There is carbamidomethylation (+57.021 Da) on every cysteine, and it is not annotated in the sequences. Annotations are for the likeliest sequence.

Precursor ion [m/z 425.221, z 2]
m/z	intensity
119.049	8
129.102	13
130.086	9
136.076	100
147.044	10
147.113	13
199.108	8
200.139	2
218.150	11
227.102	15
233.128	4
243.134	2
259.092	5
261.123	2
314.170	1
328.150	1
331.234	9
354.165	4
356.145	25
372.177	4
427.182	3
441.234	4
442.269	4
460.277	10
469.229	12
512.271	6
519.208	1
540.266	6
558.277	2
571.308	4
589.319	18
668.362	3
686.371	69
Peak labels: y1+ at 147.113; y2+ at 218.150; y3+ at 331.234; y4+ at 460.277; y5+ at 589.319; y6+ at 686.371; b2+ at 261.123; b4+ at 519.208; y1-H2O+ at 129.102; y1-NH3+ at 130.086; y2-H2O+ at 200.139; y4-H2O+ at 442.269; y5-H2O+ at 571.308; y6-H2O+ at 668.362; a2+ at 233.128; internal PE-CO at 199.108; internal PE at 227.102; internal EL at 243.134; internal EE at 259.092; internal ELA at 314.170; internal EEL-H2O at 354.165; internal PEE at 356.145; internal EEL at 372.177; internal PEEL at 469.229; internal PEELA at 540.266; imm Y at 136.076
Suggested sequence: YPEELAK [99%]
Mods: none; Molecular formula: C39H60N8O13; Bond coverage: 6 of 6; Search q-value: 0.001

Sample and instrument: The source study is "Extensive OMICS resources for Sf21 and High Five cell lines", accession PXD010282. Species listed for the study: Spodoptera frugiperda and Trichoplusia ni. Conditions of this sample: strain: Sf21; material: cells; extract: tryptic peptides, high pH reversed-phase prefractionated; method: MaxQuant Andromeda peak list, HCD FTMS. enzyme=trypsin. Multiply charged fragments may be listed at their singly charged m/z, since the data were charge-deconvoluted.